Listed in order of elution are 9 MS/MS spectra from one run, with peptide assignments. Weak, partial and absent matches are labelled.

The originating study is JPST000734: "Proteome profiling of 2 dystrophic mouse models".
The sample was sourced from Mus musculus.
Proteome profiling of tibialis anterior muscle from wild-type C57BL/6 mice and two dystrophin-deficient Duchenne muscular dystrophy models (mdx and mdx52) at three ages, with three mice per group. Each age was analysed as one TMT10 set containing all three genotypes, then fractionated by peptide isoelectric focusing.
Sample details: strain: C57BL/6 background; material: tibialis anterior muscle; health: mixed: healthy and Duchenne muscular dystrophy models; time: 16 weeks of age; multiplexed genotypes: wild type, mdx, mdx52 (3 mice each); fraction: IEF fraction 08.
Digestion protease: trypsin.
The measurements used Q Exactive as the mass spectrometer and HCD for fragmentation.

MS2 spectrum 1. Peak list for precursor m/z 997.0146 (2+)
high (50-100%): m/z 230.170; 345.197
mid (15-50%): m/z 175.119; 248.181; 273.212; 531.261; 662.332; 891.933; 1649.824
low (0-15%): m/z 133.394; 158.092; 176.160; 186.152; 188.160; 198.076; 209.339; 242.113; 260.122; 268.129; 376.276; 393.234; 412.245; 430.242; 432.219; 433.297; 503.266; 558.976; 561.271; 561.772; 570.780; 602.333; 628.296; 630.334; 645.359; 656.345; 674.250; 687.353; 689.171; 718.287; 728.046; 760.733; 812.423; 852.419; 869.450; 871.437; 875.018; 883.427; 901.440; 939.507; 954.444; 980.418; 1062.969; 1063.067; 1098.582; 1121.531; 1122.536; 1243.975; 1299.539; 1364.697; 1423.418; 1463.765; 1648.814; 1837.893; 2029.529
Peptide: [TMT6plex]-DGEVGPSGPVGPP[Oxidation]GLAGER (moderate, 70%); something else (very weak, 30%)
Observed mass: 1992.015 Da
Matched peaks: y1 175.119 | y4 432.219 | y6 602.333 | y8 812.423 | y9 869.450 | y18 1648.814 | b1 345.197 | b3 531.261 | b4 630.334 | b5 687.353 | b7 871.437 | y1-NH3 158.092 | y9-NH3 852.419 | a3 503.266 | internal GPS 242.113 | internal GPP[Oxidation] 268.129 | intact tag 230.170 | y18 isotope 1649.824

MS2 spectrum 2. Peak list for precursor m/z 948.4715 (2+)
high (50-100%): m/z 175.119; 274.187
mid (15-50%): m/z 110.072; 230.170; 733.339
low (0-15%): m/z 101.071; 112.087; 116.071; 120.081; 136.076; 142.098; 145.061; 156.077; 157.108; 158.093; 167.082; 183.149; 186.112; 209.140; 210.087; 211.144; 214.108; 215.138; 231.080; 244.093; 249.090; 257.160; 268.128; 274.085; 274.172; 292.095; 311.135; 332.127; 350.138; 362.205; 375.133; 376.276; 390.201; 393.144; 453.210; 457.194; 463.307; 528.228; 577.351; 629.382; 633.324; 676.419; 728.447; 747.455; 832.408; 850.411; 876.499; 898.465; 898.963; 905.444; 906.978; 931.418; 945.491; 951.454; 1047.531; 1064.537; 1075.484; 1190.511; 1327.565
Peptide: [TMT6plex]-C[Carbamidomethyl]K[Succinyl]DVLTGQEFDVR (strong, 90%)
Bonds covered: 7 of 12
Species: Mus musculus
Observed mass: 1894.928 Da
Matched peaks: y1 175.119 | y2 274.187 | y7 850.411 | y8 951.454 | y9 1064.537 | b1 390.201 | b3 733.339 | b4 832.408 | b5 945.491 | y1-H2O 157.108 | y1-NH3 158.093 | y2-NH3 257.160 | a1 362.205 | internal LT 215.138 | immonium Q 101.071 | immonium R-NH3 112.087 | immonium F 120.081 | intact tag 230.170

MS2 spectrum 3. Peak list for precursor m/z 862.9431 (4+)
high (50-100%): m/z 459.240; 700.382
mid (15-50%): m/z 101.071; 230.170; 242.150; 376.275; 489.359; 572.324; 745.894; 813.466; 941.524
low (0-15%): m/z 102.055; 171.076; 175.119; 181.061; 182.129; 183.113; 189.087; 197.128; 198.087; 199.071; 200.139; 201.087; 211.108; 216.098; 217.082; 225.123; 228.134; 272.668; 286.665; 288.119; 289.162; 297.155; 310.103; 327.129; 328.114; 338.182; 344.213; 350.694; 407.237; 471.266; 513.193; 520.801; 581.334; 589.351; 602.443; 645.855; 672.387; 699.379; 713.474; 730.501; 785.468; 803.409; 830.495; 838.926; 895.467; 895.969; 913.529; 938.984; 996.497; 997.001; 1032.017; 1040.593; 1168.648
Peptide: [TMT6plex]-NDLQLQVQSEADSLADAEERC[Carbamidomethyl]DQLIK[TMT6plex] isolated at M+2 (very strong, 99%)
Bonds covered: 21 of 25
Species: Mus musculus
Observed mass: 3447.743 Da (M+2 peak)
Matched peaks: y1 376.275 | y2 489.359 | y3 602.443 | y4 730.501 | y7 2+ 581.334 | y8 2+ 645.855 | y10 2+ 745.894 | y11 2+ 803.409 | y12 2+ 838.926 | y13 2+ 895.467 | y14 2+ 938.984 | y15 2+ 996.497 | y16 2+ 1032.017 | b1 344.213 | b2 459.240 | b3 572.324 | b4 700.382 | b5 813.466 | b6 941.524 | b7 1040.593 | b8 1168.648 | y4-NH3 713.474 | a4 672.387 | a5 785.468 | a6 913.529 | internal SE-CO 189.087 | internal QS-H2O 198.087 | internal SE-H2O 199.071 | internal QV-CO 200.139 | internal EA 201.087 | internal QS 216.098 | internal SE 217.082 | internal QV 228.134 | internal LQ 242.150 | internal SEA 288.119 | immonium Q 101.071 | immonium E 102.055 | intact tag 230.170 | y13 2+ isotope 895.969 | y15 2+ isotope 997.001

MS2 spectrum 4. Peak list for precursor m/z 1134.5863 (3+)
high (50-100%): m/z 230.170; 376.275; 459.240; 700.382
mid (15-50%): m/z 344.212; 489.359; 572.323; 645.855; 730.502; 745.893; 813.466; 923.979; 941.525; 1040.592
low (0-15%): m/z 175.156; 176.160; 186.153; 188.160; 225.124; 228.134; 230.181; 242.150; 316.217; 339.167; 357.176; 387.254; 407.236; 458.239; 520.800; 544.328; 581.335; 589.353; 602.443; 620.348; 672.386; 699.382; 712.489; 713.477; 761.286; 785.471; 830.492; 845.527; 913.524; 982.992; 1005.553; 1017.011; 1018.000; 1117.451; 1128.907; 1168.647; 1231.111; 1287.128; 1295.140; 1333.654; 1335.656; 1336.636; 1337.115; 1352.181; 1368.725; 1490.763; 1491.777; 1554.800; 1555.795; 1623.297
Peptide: [TMT6plex]-NDLQLQVQAEADGLADAEERC[Carbamidomethyl]DQLIK[TMT6plex] isolated at M+1 (strong, 90%)
Bonds covered: 19 of 25
Species: Mus musculus
Observed mass: 3400.737 Da (M+1 peak)
Matched peaks: y1 376.275 | y2 489.359 | y3 602.443 | y4 730.502 | y5 845.527 | y6 1005.553 | y7 2+ 581.335 | y8 2+ 645.855 | y10 2+ 745.893 | y14 2+ 923.979 | y16 2+ 1017.011 | b1 344.212 | b2 459.240 | b3 572.323 | b4 700.382 | b5 813.466 | b6 941.525 | b7 1040.592 | b8 1168.647 | b10 1368.725 | b12 1554.800 | y4-H2O 712.489 | y4-NH3 713.477 | a1 316.217 | a3 544.328 | a4 672.386 | a5 785.471 | a6 913.524 | internal QV 228.134 | internal LQ 242.150 | internal DLQ 357.176 | intact tag 230.170 | b12 isotope 1555.795

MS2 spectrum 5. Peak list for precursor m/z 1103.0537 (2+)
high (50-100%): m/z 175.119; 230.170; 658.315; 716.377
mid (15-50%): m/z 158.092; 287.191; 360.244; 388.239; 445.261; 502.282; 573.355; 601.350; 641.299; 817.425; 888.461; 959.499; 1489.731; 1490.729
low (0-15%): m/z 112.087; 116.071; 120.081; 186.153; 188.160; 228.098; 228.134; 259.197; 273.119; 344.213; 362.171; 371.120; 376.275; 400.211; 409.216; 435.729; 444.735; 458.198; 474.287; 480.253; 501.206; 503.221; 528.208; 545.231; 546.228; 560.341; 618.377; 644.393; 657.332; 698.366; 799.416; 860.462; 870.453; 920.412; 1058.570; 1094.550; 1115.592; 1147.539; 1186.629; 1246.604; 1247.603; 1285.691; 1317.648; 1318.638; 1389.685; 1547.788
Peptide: [TMT6plex]-GTGGVDTAAVGAVFDISN[Ammonia-loss]ADR (weak, 60%); something else (weak, 40%)
Observed mass: 2204.093 Da
Matched peaks: y1 175.119 | y4 458.198 | y5 545.231 | y6 658.315 | y8 920.412 | y11 1147.539 | y12 1246.604 | y13 1317.648 | y15 1489.731 | b1 287.191 | b2 388.239 | b3 445.261 | b4 502.282 | b5 601.350 | b6 716.377 | b7 817.425 | b8 888.461 | b9 959.499 | b10 1058.570 | b11 1115.592 | b12 1186.629 | b13 1285.691 | b15 1547.788 | y1-NH3 158.092 | y2-NH3 273.119 | y5-NH3 528.208 | b6-H2O 698.366 | b7-H2O 799.416 | b8-H2O 870.453 | a1 259.197 | a2 360.244 | a4 474.287 | a5 573.355 | a8 860.462 | internal AVG 228.134 | internal VFD 362.171 | internal SN[Ammonia-loss]AD 371.120 | immonium R-NH3 112.087 | immonium F 120.081 | intact tag 230.170 | y12 isotope 1247.603 | y15 isotope 1490.729

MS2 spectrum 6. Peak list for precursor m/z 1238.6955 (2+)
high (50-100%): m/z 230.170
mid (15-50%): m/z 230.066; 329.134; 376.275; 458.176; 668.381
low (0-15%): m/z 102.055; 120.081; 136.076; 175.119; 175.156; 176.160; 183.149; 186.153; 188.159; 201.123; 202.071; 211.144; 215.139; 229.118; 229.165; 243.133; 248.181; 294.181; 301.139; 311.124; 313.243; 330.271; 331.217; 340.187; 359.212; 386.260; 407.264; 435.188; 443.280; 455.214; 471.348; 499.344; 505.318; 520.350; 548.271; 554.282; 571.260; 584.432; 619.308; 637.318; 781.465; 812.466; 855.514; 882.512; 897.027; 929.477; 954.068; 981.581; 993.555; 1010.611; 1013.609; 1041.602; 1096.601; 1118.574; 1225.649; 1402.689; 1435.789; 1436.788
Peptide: [TMT6plex]-EVELLK[Succinyl]PIEDVTIYEK[TMT6plex] (strong, 90%)
Bonds covered: 10 of 15
Species: Mus musculus
Observed mass: 2475.376 Da
Matched peaks: y1 376.275 | y2 505.318 | y3 668.381 | y4 781.465 | y5 882.512 | y6 981.581 | y7 1096.601 | y8 1225.649 | y10 1435.789 | b1 359.212 | b6 1041.602 | a1 331.217 | a6 1013.609 | internal PIE 340.187 | internal PIED 455.214 | internal PIEDV 554.282 | immonium E 102.055 | immonium Y 136.076 | intact tag 230.170 | y10 isotope 1436.788

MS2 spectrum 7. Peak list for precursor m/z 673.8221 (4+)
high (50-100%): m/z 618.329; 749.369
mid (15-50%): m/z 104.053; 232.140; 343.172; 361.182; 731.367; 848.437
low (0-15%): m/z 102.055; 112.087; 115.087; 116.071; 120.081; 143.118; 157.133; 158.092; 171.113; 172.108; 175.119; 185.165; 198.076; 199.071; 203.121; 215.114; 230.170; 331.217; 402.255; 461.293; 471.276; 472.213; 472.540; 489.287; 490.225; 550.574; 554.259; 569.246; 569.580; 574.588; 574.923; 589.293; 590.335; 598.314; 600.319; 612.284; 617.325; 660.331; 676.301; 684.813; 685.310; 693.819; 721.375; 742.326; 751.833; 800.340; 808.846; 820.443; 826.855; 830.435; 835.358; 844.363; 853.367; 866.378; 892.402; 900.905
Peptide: [TMT6plex]-TASEMVLADDNFSTIVAAVEEGR + a calcium ion in place of two protons (+37.947 Da) (site open) (strong, 90%)
Observed mass: 2691.259 Da
Matched peaks: y1 175.119 | y2 232.140 | y3 361.182 | y4 490.225 | y5 589.293 | y6 660.331 | y7 731.367 | y8 830.435 | y16 2+ 866.378 | b1 331.217 | b2 402.255 | b3 489.287 | b4 618.329 | b5 749.369 | b6 848.437 | y1-NH3 158.092 | y2-NH3 215.114 | y3-H2O 343.172 | y4-H2O 472.213 | b3-H2O 471.276 | b4-H2O 600.319 | a3 461.293 | a4 590.335 | a5 721.375 | a6 820.443 | internal VA-CO 143.118 | internal VA 171.113 | immonium E 102.055 | immonium M 104.053 | immonium R-NH3 112.087 | immonium F 120.081 | intact tag 230.170

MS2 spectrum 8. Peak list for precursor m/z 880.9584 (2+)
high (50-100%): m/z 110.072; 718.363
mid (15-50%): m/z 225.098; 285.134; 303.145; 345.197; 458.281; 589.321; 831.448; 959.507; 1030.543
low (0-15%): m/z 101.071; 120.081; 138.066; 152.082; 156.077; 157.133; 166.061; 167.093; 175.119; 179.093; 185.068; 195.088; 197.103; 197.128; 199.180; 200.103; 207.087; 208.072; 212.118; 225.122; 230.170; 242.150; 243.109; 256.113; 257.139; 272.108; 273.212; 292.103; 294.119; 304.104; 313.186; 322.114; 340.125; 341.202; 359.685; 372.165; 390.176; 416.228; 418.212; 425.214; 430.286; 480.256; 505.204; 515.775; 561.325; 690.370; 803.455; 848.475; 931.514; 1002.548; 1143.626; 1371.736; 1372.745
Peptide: [TMT6plex]-DLMELQALIDSHF (very strong, 99%)
Bonds covered: 11 of 12
Species: Mus musculus
Observed mass: 1759.902 Da
Matched peaks: y2 303.145 | y3 390.176 | y4 505.204 | b1 345.197 | b2 458.281 | b3 589.321 | b4 718.363 | b5 831.448 | b6 959.507 | b7 1030.543 | b8 1143.626 | b10 1371.736 | y2-H2O 285.134 | y3-H2O 372.165 | a2 430.286 | a3 561.325 | a4 690.370 | a5 803.455 | a6 931.514 | a7 1002.548 | internal SH-CO 197.103 | internal QA 200.103 | internal SH-H2O 207.087 | internal SH 225.098 | internal LQ 242.150 | internal LQA 313.186 | internal DSH-H2O 322.114 | internal DSH 340.125 | immonium Q 101.071 | immonium H 110.072 | immonium F 120.081 | intact tag 230.170 | b10 isotope 1372.745

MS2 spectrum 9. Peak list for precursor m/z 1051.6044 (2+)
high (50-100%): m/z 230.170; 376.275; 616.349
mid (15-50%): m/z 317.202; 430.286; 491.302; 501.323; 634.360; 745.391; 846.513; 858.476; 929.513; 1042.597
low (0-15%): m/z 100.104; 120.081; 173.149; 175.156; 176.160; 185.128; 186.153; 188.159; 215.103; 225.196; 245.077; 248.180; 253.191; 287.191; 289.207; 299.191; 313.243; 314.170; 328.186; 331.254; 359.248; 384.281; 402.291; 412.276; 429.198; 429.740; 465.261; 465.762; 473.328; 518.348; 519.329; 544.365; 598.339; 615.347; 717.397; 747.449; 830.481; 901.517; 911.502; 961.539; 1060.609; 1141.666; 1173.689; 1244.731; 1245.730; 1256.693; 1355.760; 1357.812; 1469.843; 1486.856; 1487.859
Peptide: [TMT6plex]-SLADELALVDVLE[Methyl]DK[TMT6plex] (strong, 90%)
Bonds covered: 14 of 14
Species: Mus musculus
Observed mass: 2101.194 Da
Matched peaks: y1 376.275 | y2 491.302 | y3 634.360 | y4 747.449 | y5 846.513 | y6 961.539 | y7 1060.609 | y8 1173.689 | y9 1244.731 | y10 1357.812 | y11 1486.856 | b1 317.202 | b2 430.286 | b3 501.323 | b4 616.349 | b5 745.391 | b6 858.476 | b7 929.513 | b8 1042.597 | b9 1141.666 | b10 1256.693 | b11 1355.760 | y1-NH3 359.248 | b2-H2O 412.276 | b4-H2O 598.339 | b7-H2O 911.502 | a1 289.207 | a2 402.291 | a3 473.328 | a5 717.397 | a6 830.481 | a7 901.517 | internal LA 185.128 | internal VD 215.103 | internal DE 245.077 | internal ELA 314.170 | internal LVD 328.186 | internal LADE 429.198 | intact tag 230.170 | y9 isotope 1245.730 | y11 isotope 1487.859